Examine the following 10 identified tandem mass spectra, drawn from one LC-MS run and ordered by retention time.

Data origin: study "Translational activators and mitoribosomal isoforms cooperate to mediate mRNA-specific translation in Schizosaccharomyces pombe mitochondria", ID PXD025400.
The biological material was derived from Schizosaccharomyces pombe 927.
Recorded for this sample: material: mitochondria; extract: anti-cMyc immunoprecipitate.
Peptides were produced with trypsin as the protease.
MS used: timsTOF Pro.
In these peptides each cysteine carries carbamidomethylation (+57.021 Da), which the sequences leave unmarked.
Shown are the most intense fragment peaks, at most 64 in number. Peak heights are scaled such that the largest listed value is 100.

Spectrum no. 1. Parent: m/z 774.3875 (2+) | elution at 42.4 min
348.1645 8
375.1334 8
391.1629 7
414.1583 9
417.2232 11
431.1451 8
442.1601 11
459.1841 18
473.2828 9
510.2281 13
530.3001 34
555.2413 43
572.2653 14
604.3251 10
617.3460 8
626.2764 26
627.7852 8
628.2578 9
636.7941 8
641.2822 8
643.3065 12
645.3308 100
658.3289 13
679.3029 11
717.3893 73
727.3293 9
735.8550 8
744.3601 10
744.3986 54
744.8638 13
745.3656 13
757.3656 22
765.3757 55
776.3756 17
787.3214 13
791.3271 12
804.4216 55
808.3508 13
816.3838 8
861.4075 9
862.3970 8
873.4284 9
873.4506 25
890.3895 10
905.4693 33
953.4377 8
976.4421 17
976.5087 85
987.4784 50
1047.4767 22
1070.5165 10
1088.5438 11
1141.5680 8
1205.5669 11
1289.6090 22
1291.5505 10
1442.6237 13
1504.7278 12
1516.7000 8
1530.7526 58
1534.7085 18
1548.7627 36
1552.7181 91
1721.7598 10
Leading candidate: QESNLATSPASTVSR
Confidence: strong
Modified residues: none
Error: +1.1 ppm
Backbone bonds with an ion: 5 of 14
Measured neutral mass: 1546.760 Da
Fragment matches:
348.1645 8 none
375.1334 8 none
391.1629 7 none
414.1583 9 none
417.2232 11 none
431.1451 8 none
442.1601 11 b4-NH3+
459.1841 18 b4+
473.2828 9 none
510.2281 13 none
530.3001 34 none
555.2413 43 b5-NH3+
572.2653 14 b5+
604.3251 10 none
617.3460 8 none
626.2764 26 b6-NH3+
627.7852 8 none
628.2578 9 none
636.7941 8 none
641.2822 8 none
643.3065 12 b6+
645.3308 100 none
658.3289 13 none
679.3029 11 none
717.3893 73 y7+
727.3293 9 b7-NH3+
735.8550 8 none
744.3601 10 b7+
744.3986 54 none
744.8638 13 none
745.3656 13 none
757.3656 22 none
765.3757 55 parent-H2O++
776.3756 17 none
787.3214 13 none
791.3271 12 none
804.4216 55 y8+
808.3508 13 none
816.3838 8 none
861.4075 9 none
862.3970 8 none
873.4284 9 none
873.4506 25 none
890.3895 10 none
905.4693 33 y9+
953.4377 8 none
976.4421 17 none
976.5087 85 y10+
987.4784 50 none
1047.4767 22 none
1070.5165 10 none
1088.5438 11 none
1141.5680 8 none
1205.5669 11 none
1289.6090 22 none
1291.5505 10 none
1442.6237 13 none
1504.7278 12 none
1516.7000 8 none
1530.7526 58 none
1534.7085 18 none
1548.7627 36 none
1552.7181 91 none
1721.7598 10 none

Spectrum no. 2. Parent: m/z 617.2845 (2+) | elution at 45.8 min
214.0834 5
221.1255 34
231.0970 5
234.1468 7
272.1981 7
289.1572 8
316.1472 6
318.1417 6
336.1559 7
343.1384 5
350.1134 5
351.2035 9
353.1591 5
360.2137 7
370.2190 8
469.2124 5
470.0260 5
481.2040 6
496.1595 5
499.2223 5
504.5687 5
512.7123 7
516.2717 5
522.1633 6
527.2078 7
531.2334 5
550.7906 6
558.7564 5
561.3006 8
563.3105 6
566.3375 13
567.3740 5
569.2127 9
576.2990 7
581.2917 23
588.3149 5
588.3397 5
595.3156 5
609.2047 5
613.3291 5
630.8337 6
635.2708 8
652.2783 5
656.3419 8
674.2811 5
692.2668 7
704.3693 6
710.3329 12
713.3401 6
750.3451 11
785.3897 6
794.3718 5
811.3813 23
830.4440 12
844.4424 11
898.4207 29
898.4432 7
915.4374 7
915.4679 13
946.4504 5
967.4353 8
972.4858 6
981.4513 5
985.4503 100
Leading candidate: TFSSTETEGFK
Confidence: very strong
Modified residues: none
Error: -1.3 ppm
Backbone bonds with an ion: 6 of 10
Measured neutral mass: 1232.554 Da
Fragment matches:
214.0834 5 none
221.1255 34 a2+
231.0970 5 internal TE
234.1468 7 none
272.1981 7 none
289.1572 8 none
316.1472 6 none
318.1417 6 b3-H2O+
336.1559 7 b3+
343.1384 5 none
350.1134 5 none
351.2035 9 y3+
353.1591 5 none
360.2137 7 none
370.2190 8 none
469.2124 5 none
470.0260 5 none
481.2040 6 none
496.1595 5 none
499.2223 5 none
504.5687 5 none
512.7123 7 none
516.2717 5 none
522.1633 6 none
527.2078 7 none
531.2334 5 none
550.7906 6 none
558.7564 5 none
561.3006 8 none
563.3105 6 none
566.3375 13 none
567.3740 5 none
569.2127 9 none
576.2990 7 none
581.2917 23 y5+
588.3149 5 none
588.3397 5 none
595.3156 5 none
609.2047 5 none
613.3291 5 none
630.8337 6 none
635.2708 8 b6-H2O+
652.2783 5 none
656.3419 8 none
674.2811 5 none
692.2668 7 none
704.3693 6 none
710.3329 12 y6+
713.3401 6 none
750.3451 11 none
785.3897 6 none
794.3718 5 y7-NH3+
811.3813 23 y7+
830.4440 12 none
844.4424 11 none
898.4207 29 y8+
898.4432 7 none
915.4374 7 none
915.4679 13 none
946.4504 5 none
967.4353 8 y9-H2O+
972.4858 6 none
981.4513 5 none
985.4503 100 y9+

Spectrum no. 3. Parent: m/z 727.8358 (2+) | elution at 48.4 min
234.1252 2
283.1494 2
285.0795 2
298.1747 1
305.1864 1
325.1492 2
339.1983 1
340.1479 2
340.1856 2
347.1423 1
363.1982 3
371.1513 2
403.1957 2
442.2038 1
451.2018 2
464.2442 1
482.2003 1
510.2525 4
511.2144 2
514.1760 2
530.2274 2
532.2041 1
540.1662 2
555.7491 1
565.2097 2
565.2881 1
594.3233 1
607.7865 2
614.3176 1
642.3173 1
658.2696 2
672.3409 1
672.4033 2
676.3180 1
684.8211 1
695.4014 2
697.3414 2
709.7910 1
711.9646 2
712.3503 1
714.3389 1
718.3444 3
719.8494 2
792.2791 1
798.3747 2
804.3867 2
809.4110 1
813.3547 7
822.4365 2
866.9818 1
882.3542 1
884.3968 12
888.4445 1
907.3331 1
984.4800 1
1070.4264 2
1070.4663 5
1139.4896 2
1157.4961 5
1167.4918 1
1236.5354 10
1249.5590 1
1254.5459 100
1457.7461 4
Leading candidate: SLPSGEASESFSEK
Confidence: strong
Modified residues: none
Error: -0.2 ppm
Backbone bonds with an ion: 6 of 13
Measured neutral mass: 1453.657 Da
Fragment matches:
234.1252 2 none
283.1494 2 none
285.0795 2 none
298.1747 1 b3+
305.1864 1 none
325.1492 2 none
339.1983 1 none
340.1479 2 none
340.1856 2 none
347.1423 1 none
363.1982 3 none
371.1513 2 none
403.1957 2 none
442.2038 1 none
451.2018 2 none
464.2442 1 none
482.2003 1 none
510.2525 4 y4+
511.2144 2 none
514.1760 2 none
530.2274 2 none
532.2041 1 none
540.1662 2 none
555.7491 1 none
565.2097 2 none
565.2881 1 none
594.3233 1 none
607.7865 2 none
614.3176 1 none
642.3173 1 b7+
658.2696 2 none
672.3409 1 none
672.4033 2 none
676.3180 1 none
684.8211 1 none
695.4014 2 none
697.3414 2 none
709.7910 1 none
711.9646 2 none
712.3503 1 none
714.3389 1 none
718.3444 3 none
719.8494 2 none
792.2791 1 none
798.3747 2 none
804.3867 2 none
809.4110 1 none
813.3547 7 y7+
822.4365 2 none
866.9818 1 none
882.3542 1 none
884.3968 12 y8+
888.4445 1 none
907.3331 1 none
984.4800 1 none
1070.4264 2 none
1070.4663 5 y10+
1139.4896 2 y11-H2O+
1157.4961 5 y11+
1167.4918 1 none
1236.5354 10 y12-H2O+
1249.5590 1 none
1254.5459 100 y12+
1457.7461 4 none

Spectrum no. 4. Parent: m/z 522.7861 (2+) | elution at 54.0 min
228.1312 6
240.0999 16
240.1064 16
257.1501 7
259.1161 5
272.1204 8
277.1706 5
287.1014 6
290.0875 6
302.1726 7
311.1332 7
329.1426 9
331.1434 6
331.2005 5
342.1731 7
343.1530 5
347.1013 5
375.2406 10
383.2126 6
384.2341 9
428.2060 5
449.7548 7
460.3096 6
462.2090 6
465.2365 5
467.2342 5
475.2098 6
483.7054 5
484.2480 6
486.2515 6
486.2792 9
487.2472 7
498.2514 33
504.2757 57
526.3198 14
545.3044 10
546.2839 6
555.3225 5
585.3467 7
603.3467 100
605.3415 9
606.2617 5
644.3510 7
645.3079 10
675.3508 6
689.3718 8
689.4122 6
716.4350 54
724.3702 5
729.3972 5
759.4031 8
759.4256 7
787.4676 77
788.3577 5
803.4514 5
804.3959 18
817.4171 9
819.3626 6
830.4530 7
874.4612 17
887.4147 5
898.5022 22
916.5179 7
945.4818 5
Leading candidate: EQALVELSR
Confidence: very strong
Modified residues: none
Error: -3.3 ppm
Backbone bonds with an ion: 5 of 8
Measured neutral mass: 1043.558 Da
Fragment matches:
228.1312 6 none
240.0999 16 b2-H2O+
240.1064 16 none
257.1501 7 none
259.1161 5 none
272.1204 8 none
277.1706 5 none
287.1014 6 none
290.0875 6 none
302.1726 7 y5++
311.1332 7 b3-H2O+
329.1426 9 b3+
331.1434 6 none
331.2005 5 none
342.1731 7 none
343.1530 5 none
347.1013 5 none
375.2406 10 y3+
383.2126 6 none
384.2341 9 none
428.2060 5 none
449.7548 7 y8-NH3++
460.3096 6 none
462.2090 6 none
465.2365 5 none
467.2342 5 none
475.2098 6 none
483.7054 5 none
484.2480 6 none
486.2515 6 none
486.2792 9 none
487.2472 7 y4-NH3+
498.2514 33 none
504.2757 57 y4+
526.3198 14 none
545.3044 10 none
546.2839 6 none
555.3225 5 none
585.3467 7 y5-H2O+
603.3467 100 y5+
605.3415 9 none
606.2617 5 none
644.3510 7 none
645.3079 10 none
675.3508 6 none
689.3718 8 none
689.4122 6 none
716.4350 54 y6+
724.3702 5 none
729.3972 5 none
759.4031 8 none
759.4256 7 none
787.4676 77 y7+
788.3577 5 none
803.4514 5 none
804.3959 18 none
817.4171 9 none
819.3626 6 none
830.4530 7 none
874.4612 17 none
887.4147 5 none
898.5022 22 y8-NH3+
916.5179 7 none
945.4818 5 none

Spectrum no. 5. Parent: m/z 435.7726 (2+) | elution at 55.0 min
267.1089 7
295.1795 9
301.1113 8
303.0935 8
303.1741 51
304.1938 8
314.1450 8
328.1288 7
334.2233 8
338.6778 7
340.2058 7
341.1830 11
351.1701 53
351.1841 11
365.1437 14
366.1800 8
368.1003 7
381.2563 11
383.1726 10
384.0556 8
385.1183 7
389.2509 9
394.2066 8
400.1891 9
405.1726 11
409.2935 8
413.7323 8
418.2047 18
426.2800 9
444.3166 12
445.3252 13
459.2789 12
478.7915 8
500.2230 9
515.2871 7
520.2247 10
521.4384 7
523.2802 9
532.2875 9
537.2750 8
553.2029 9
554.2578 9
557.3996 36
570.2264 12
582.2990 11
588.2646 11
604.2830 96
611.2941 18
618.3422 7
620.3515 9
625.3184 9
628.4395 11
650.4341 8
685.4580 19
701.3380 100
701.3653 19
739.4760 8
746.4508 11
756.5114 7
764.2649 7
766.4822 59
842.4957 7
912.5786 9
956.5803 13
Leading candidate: NAQLAILK
Confidence: strong
Modified residues: none
Error: -3.2 ppm
Backbone bonds with an ion: 3 of 7
Measured neutral mass: 869.531 Da
Fragment matches:
267.1089 7 none
295.1795 9 none
301.1113 8 none
303.0935 8 none
303.1741 51 none
304.1938 8 none
314.1450 8 b3+
328.1288 7 none
334.2233 8 none
338.6778 7 none
340.2058 7 none
341.1830 11 none
351.1701 53 none
351.1841 11 none
365.1437 14 none
366.1800 8 none
368.1003 7 none
381.2563 11 none
383.1726 10 none
384.0556 8 none
385.1183 7 none
389.2509 9 none
394.2066 8 none
400.1891 9 none
405.1726 11 none
409.2935 8 none
413.7323 8 none
418.2047 18 none
426.2800 9 none
444.3166 12 y4+
445.3252 13 none
459.2789 12 none
478.7915 8 none
500.2230 9 none
515.2871 7 none
520.2247 10 none
521.4384 7 none
523.2802 9 none
532.2875 9 none
537.2750 8 none
553.2029 9 none
554.2578 9 none
557.3996 36 y5+
570.2264 12 none
582.2990 11 none
588.2646 11 none
604.2830 96 none
611.2941 18 none
618.3422 7 none
620.3515 9 none
625.3184 9 none
628.4395 11 none
650.4341 8 none
685.4580 19 y6+
701.3380 100 none
701.3653 19 none
739.4760 8 y7-NH3+
746.4508 11 none
756.5114 7 none
764.2649 7 none
766.4822 59 none
842.4957 7 none
912.5786 9 none
956.5803 13 none

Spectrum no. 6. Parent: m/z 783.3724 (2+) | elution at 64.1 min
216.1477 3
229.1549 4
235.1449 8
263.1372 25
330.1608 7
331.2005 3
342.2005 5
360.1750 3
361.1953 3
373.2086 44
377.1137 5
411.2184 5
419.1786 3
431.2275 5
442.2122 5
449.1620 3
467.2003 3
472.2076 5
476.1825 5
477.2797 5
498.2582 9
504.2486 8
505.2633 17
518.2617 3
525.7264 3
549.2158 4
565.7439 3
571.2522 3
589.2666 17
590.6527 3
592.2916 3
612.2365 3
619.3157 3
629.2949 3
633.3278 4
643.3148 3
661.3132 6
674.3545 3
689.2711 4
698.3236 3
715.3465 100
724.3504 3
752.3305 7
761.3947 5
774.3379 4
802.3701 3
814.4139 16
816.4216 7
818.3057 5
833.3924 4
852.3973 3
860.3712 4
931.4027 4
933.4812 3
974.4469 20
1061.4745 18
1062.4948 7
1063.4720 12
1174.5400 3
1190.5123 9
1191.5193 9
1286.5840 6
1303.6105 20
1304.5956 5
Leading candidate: YVLESCVPNMPEK
Confidence: very strong
Modified residues: only the fixed ones
Error: +2.4 ppm
Backbone bonds with an ion: 8 of 12
Measured neutral mass: 1564.730 Da
Fragment matches:
216.1477 3 none
229.1549 4 none
235.1449 8 a2+
263.1372 25 b2+
330.1608 7 none
331.2005 3 none
342.2005 5 internal VLE
360.1750 3 none
361.1953 3 none
373.2086 44 y3+
377.1137 5 internal ESC
411.2184 5 none
419.1786 3 none
431.2275 5 none
442.2122 5 internal VPNM
449.1620 3 none
467.2003 3 none
472.2076 5 none
476.1825 5 internal ESCV
477.2797 5 none
498.2582 9 none
504.2486 8 y4+
505.2633 17 b4+
518.2617 3 none
525.7264 3 none
549.2158 4 none
565.7439 3 none
571.2522 3 none
589.2666 17 none
590.6527 3 none
592.2916 3 b5+
612.2365 3 none
619.3157 3 none
629.2949 3 none
633.3278 4 none
643.3148 3 none
661.3132 6 none
674.3545 3 none
689.2711 4 none
698.3236 3 y6-NH3+
715.3465 100 y6+
724.3504 3 none
752.3305 7 b6+
761.3947 5 none
774.3379 4 none
802.3701 3 none
814.4139 16 y7+
816.4216 7 none
818.3057 5 none
833.3924 4 b7-H2O+
852.3973 3 none
860.3712 4 none
931.4027 4 none
933.4812 3 none
974.4469 20 y8+
1061.4745 18 y9+
1062.4948 7 b9+
1063.4720 12 none
1174.5400 3 none
1190.5123 9 y10+
1191.5193 9 y10+ iso1
1286.5840 6 y11-NH3+
1303.6105 20 y11+
1304.5956 5 none

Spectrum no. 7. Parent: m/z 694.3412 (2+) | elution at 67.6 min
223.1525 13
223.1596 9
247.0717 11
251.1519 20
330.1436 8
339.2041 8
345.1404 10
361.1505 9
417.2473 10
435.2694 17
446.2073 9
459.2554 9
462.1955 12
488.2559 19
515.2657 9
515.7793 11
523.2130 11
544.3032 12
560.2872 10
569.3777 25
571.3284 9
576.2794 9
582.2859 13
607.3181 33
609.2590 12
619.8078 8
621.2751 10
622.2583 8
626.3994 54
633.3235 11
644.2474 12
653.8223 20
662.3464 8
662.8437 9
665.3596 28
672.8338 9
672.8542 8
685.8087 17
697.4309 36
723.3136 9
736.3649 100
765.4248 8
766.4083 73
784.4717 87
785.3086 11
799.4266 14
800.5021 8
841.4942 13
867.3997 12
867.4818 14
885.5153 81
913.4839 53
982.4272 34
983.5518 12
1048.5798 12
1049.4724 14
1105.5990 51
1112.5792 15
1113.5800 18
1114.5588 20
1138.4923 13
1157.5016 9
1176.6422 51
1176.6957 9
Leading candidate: M(+15.99)QAQFTTFELR
Confidence: very strong
Modified residues: oxidation on M1
Error: +5.5 ppm
Backbone bonds with an ion: 5 of 10
Measured neutral mass: 1386.668 Da
Fragment matches:
223.1525 13 none
223.1596 9 none
247.0717 11 none
251.1519 20 none
330.1436 8 none
339.2041 8 none
345.1404 10 none
361.1505 9 none
417.2473 10 y3+
435.2694 17 none
446.2073 9 none
459.2554 9 none
462.1955 12 none
488.2559 19 none
515.2657 9 none
515.7793 11 none
523.2130 11 none
544.3032 12 none
560.2872 10 none
569.3777 25 none
571.3284 9 none
576.2794 9 none
582.2859 13 none
607.3181 33 none
609.2590 12 none
619.8078 8 none
621.2751 10 none
622.2583 8 b5+
626.3994 54 none
633.3235 11 none
644.2474 12 none
653.8223 20 none
662.3464 8 none
662.8437 9 none
665.3596 28 y5+
672.8338 9 none
672.8542 8 none
685.8087 17 none
697.4309 36 none
723.3136 9 b6+
736.3649 100 none
765.4248 8 none
766.4083 73 y6+
784.4717 87 none
785.3086 11 none
799.4266 14 none
800.5021 8 none
841.4942 13 none
867.3997 12 none
867.4818 14 none
885.5153 81 none
913.4839 53 y7+
982.4272 34 none
983.5518 12 none
1048.5798 12 none
1049.4724 14 none
1105.5990 51 none
1112.5792 15 y9+
1113.5800 18 y9+ iso1
1114.5588 20 none
1138.4923 13 none
1157.5016 9 none
1176.6422 51 none
1176.6957 9 none

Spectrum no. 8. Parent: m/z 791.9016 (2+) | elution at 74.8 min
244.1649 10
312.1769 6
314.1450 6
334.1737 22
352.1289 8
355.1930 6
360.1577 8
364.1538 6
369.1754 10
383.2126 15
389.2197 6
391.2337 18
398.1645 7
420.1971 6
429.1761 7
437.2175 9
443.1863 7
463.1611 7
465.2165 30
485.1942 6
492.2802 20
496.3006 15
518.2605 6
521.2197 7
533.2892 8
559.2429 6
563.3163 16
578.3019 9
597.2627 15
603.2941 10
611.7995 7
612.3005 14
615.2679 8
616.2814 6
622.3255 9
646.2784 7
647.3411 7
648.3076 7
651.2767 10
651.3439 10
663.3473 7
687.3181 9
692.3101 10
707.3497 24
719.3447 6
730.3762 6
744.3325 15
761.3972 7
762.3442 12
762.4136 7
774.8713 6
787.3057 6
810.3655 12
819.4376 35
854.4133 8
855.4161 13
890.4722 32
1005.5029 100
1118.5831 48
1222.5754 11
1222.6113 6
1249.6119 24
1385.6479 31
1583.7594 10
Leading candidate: LGYMIDAGQAATFPK
Confidence: very strong
Modified residues: none
Error: +1.6 ppm
Backbone bonds with an ion: 10 of 14
Measured neutral mass: 1581.789 Da
Fragment matches:
244.1649 10 y2+
312.1769 6 none
314.1450 6 none
334.1737 22 b3+
352.1289 8 none
355.1930 6 none
360.1577 8 internal MID
364.1538 6 none
369.1754 10 none
383.2126 15 none
389.2197 6 none
391.2337 18 y3+
398.1645 7 none
420.1971 6 none
429.1761 7 none
437.2175 9 none
443.1863 7 none
463.1611 7 none
465.2165 30 b4+
485.1942 6 none
492.2802 20 y4+
496.3006 15 none
518.2605 6 none
521.2197 7 none
533.2892 8 none
559.2429 6 none
563.3163 16 y5+
578.3019 9 b5+
597.2627 15 none
603.2941 10 none
611.7995 7 none
612.3005 14 none
615.2679 8 none
616.2814 6 none
622.3255 9 none
646.2784 7 none
647.3411 7 none
648.3076 7 none
651.2767 10 none
651.3439 10 none
663.3473 7 none
687.3181 9 none
692.3101 10 none
707.3497 24 none
719.3447 6 none
730.3762 6 none
744.3325 15 none
761.3972 7 none
762.3442 12 none
762.4136 7 y7+
774.8713 6 none
787.3057 6 none
810.3655 12 none
819.4376 35 y8+
854.4133 8 none
855.4161 13 none
890.4722 32 y9+
1005.5029 100 y10+
1118.5831 48 y11+
1222.5754 11 none
1222.6113 6 none
1249.6119 24 y12+
1385.6479 31 none
1583.7594 10 none

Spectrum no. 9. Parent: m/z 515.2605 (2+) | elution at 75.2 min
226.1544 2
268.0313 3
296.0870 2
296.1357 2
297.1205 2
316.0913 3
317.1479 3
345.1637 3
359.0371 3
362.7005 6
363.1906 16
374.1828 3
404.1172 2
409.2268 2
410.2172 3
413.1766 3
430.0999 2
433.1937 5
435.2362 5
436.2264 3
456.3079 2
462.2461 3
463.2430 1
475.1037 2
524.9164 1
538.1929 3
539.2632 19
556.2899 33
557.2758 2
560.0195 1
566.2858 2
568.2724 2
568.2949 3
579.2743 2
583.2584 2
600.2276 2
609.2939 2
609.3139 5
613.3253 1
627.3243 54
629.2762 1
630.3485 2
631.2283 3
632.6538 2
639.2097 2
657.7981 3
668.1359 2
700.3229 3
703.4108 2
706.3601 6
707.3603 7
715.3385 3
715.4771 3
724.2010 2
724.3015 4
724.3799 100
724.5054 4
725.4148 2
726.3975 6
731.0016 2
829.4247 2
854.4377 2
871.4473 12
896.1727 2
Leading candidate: SAFPAFFSR
Confidence: very strong
Modified residues: none
Error: -1.5 ppm
Backbone bonds with an ion: 5 of 8
Measured neutral mass: 1028.506 Da
Fragment matches:
226.1544 2 none
268.0313 3 none
296.0870 2 none
296.1357 2 none
297.1205 2 none
316.0913 3 none
317.1479 3 none
345.1637 3 none
359.0371 3 none
362.7005 6 none
363.1906 16 none
374.1828 3 none
404.1172 2 none
409.2268 2 y3+
410.2172 3 none
413.1766 3 none
430.0999 2 none
433.1937 5 none
435.2362 5 none
436.2264 3 y7++
456.3079 2 none
462.2461 3 none
463.2430 1 none
475.1037 2 none
524.9164 1 none
538.1929 3 none
539.2632 19 y4-NH3+
556.2899 33 y4+
557.2758 2 none
560.0195 1 none
566.2858 2 none
568.2724 2 none
568.2949 3 none
579.2743 2 none
583.2584 2 none
600.2276 2 none
609.2939 2 none
609.3139 5 y5-H2O+
613.3253 1 none
627.3243 54 y5+
629.2762 1 none
630.3485 2 none
631.2283 3 none
632.6538 2 none
639.2097 2 none
657.7981 3 none
668.1359 2 none
700.3229 3 none
703.4108 2 none
706.3601 6 y6-H2O+
707.3603 7 y6-NH3+
715.3385 3 none
715.4771 3 none
724.2010 2 none
724.3015 4 none
724.3799 100 y6+
724.5054 4 none
725.4148 2 none
726.3975 6 none
731.0016 2 none
829.4247 2 none
854.4377 2 none
871.4473 12 y7+
896.1727 2 none

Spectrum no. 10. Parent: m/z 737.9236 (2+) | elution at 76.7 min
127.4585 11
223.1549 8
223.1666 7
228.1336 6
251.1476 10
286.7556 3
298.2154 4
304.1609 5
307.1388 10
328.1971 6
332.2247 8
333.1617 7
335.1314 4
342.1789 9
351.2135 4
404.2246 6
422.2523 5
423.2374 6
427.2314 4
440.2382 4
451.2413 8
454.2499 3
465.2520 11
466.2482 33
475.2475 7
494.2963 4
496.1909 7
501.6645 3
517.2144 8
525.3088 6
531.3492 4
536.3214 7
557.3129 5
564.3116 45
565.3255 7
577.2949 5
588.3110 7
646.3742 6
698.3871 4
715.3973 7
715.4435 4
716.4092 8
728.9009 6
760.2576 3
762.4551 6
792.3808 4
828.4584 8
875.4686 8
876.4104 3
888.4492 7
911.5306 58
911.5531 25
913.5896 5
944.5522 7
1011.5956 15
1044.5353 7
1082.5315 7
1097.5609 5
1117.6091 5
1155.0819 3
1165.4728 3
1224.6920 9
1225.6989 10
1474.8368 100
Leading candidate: HIVDVPVGEALLGR
Confidence: strong
Modified residues: none
Error: +1.5 ppm
Backbone bonds with an ion: 4 of 13
Measured neutral mass: 1473.833 Da
Fragment matches:
127.4585 11 none
223.1549 8 a2+
223.1666 7 none
228.1336 6 none
251.1476 10 b2+
286.7556 3 none
298.2154 4 none
304.1609 5 none
307.1388 10 none
328.1971 6 y3-NH3+
332.2247 8 none
333.1617 7 none
335.1314 4 none
342.1789 9 none
351.2135 4 none
404.2246 6 none
422.2523 5 none
423.2374 6 none
427.2314 4 none
440.2382 4 none
451.2413 8 none
454.2499 3 none
465.2520 11 b4+
466.2482 33 none
475.2475 7 none
494.2963 4 none
496.1909 7 none
501.6645 3 none
517.2144 8 none
525.3088 6 none
531.3492 4 none
536.3214 7 a5+
557.3129 5 none
564.3116 45 b5+
565.3255 7 none
577.2949 5 none
588.3110 7 none
646.3742 6 none
698.3871 4 y7-NH3+
715.3973 7 y7+
715.4435 4 none
716.4092 8 none
728.9009 6 none
760.2576 3 none
762.4551 6 none
792.3808 4 none
828.4584 8 none
875.4686 8 none
876.4104 3 none
888.4492 7 none
911.5306 58 y9+
911.5531 25 none
913.5896 5 none
944.5522 7 none
1011.5956 15 none
1044.5353 7 none
1082.5315 7 none
1097.5609 5 none
1117.6091 5 none
1155.0819 3 none
1165.4728 3 none
1224.6920 9 y12+
1225.6989 10 b12-H2O+
1474.8368 100 parent+